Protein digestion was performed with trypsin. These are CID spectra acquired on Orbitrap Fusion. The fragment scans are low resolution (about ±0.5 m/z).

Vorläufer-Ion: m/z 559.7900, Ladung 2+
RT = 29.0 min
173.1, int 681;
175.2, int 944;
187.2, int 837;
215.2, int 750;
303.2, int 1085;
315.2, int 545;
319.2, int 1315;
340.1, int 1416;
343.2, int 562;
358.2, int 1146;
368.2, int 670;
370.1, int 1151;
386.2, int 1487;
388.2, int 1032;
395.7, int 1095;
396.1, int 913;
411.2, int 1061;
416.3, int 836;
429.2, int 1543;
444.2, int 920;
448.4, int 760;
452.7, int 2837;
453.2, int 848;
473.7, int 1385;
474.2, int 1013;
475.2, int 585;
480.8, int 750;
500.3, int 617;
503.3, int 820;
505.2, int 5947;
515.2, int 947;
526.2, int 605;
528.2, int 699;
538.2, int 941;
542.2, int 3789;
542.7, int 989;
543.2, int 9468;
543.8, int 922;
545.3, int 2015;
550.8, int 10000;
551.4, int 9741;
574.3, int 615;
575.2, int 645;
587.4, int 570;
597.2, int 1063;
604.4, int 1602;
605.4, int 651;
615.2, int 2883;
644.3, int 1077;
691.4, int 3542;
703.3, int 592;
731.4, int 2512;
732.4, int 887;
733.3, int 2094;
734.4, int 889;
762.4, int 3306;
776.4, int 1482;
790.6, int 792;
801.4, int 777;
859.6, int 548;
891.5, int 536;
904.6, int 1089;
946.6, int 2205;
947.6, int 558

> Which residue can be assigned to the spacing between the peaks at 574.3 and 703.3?
Measured gap 129.0 versus residue mass 129.0: a match to glutamate (E).

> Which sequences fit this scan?
TASGASVEIQR
Estimated confidence: 99%

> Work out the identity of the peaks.
173.1 = b2, 175.2 = y1, 303.2 = y2, 370.1 = b5-H2O, 388.2 = b5, 416.3 = y3, 473.7 = y9++, 528.2 = y4-NH3, 545.3 = y4, 550.8 = precursor-H2O++, 574.3 = b7, 644.3 = y5, 703.3 = b8, 731.4 = y6, 732.4 = y6 M+1, 859.6 = y8, 946.6 = y9, 947.6 = y9 M+1

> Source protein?
K Homology domain-containing protein (AB1Y20_023539, A0AB34JE13), residues 29 to 39.